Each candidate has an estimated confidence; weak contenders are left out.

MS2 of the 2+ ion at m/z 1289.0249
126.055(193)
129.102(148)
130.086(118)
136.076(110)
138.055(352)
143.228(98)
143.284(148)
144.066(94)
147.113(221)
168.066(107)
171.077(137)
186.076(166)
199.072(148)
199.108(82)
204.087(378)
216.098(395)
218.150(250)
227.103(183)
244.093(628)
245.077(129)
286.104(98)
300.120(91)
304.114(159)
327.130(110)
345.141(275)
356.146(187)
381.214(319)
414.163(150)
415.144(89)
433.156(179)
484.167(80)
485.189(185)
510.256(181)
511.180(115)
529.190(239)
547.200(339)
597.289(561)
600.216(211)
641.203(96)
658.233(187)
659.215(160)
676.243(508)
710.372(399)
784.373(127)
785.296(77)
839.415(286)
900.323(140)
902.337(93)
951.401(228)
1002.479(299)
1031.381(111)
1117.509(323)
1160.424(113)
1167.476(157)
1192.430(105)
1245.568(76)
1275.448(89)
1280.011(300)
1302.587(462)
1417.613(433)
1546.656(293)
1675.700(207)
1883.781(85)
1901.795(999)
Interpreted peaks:
y1-H2O: 129.102
y1-NH3: 130.086
immonium Y: 136.076
y1: 147.113
internal EP-CO: 199.108
a2: 216.098
y2: 218.150
internal EP: 227.103
b2: 244.093
internal DE: 245.077
internal TSD-H2O: 286.104
internal TSD: 304.114
b3-H2O: 327.130
b3: 345.141
internal EPE: 356.146
y3: 381.214
b4-H2O: 414.163
internal ETSD: 433.156
internal EPEE: 485.189
y4: 510.256
b5-H2O: 529.190
b5: 547.200
y5: 597.289
internal PEEED: 600.216
b6-H2O: 658.233
b6: 676.243
y6: 710.372
y7: 839.415
b8: 902.337
y16++: 951.401
y8: 1002.479
b9: 1031.381
y9: 1117.509
b10: 1160.424
y20++: 1167.476
y10: 1245.568
b11: 1275.448
parent-H2O++: 1280.011
y11: 1302.587
y12: 1417.613
y13: 1546.656
y14: 1675.700
y16-H2O: 1883.781
y16: 1901.795
Top hit: (+57.02)-GETSDEPEEEDGQDYELSEYAK (about even, 55%); or GE(+57.02)TSDEPEEEDGQDYELSEYAK (less likely, 10%)
Measured neutral mass: 2576.035 Da

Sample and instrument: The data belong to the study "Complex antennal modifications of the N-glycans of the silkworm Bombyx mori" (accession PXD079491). The sample analysed here came from Bombyx mori. Experimental condition: extract: HILIC glycopeptide enrichment, trypsin in-solution digest. Digestion was done with trypsin. Fragmentation was carried out by HCD, with Q Exactive HF as the instrument.